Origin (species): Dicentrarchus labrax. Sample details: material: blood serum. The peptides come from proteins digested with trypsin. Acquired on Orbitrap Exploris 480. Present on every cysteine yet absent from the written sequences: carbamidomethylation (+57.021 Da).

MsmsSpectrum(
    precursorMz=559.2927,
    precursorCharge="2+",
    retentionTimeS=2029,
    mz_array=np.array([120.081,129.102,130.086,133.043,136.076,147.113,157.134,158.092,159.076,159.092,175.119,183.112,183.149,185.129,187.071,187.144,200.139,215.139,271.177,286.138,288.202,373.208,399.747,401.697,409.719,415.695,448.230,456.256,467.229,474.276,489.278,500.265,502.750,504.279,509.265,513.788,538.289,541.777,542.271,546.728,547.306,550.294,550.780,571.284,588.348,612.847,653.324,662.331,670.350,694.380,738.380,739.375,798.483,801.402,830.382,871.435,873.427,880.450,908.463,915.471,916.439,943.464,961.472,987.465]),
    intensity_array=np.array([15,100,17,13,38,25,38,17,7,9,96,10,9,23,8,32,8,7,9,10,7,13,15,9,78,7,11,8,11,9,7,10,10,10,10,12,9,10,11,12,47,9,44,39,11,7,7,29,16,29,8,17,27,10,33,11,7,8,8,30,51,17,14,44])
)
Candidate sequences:
* LADRDVCIR (0.99)
Formula: C45H80N16O15S; Theoretical neutral mass: 1116.5710 Da; From protein: Vitamin K-dependent protein C (proca, A0A8P4KGN8); Residues: 345-353; Taxon: Dicentrarchus labrax; Neutral mass: 1116.571 Da
Annotated peaks:
- y1 +R, 175.119
- y2 +I, 288.202
- y3 +C, 448.230
- y4 +V, 547.306
- y5 +D, 662.331
- y6(2+) +R, 409.719
- y7(2+) +D, 467.229
- y8(2+) +A, 502.750
- b2 +LA, 185.129
- b4 +DR, 456.256
- b5 +D, 571.284
- b6 +V, 670.350
- b7 +C, 830.382
- b7(2+), 415.695
- b8 +I, 943.464
- y1-NH3, 158.092
- y2-NH3, 271.177
- y6-NH3, 801.402
- y8-NH3, 987.465
- b6-NH3, 653.324
- a2, 157.134
- a8, 915.471
- precursor-NH3(2+), 550.780
- int(AD-CO), 159.076
- int(AD), 187.071
- Imm-C(cam), 133.043